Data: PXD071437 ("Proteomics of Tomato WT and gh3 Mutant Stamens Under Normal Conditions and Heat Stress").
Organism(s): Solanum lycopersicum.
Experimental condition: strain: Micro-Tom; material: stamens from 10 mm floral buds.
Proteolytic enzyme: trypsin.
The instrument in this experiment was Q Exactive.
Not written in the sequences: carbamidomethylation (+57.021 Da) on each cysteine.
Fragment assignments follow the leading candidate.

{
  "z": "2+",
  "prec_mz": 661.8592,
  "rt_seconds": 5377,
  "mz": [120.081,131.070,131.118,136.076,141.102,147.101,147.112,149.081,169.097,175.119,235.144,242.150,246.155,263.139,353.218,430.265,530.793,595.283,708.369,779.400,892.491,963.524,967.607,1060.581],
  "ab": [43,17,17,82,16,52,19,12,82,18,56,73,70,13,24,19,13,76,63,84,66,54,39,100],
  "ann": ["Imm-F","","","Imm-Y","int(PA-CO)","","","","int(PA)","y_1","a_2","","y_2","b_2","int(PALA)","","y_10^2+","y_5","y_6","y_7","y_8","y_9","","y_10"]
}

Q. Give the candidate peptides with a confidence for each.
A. VYPALALFSDAR
Match probability: 99%
Alternatives: none

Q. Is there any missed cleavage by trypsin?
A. Missed sites: 0.

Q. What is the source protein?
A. Cell-wall invertase (A0A3Q7INX2), residues 474 to 485.

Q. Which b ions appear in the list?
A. b2.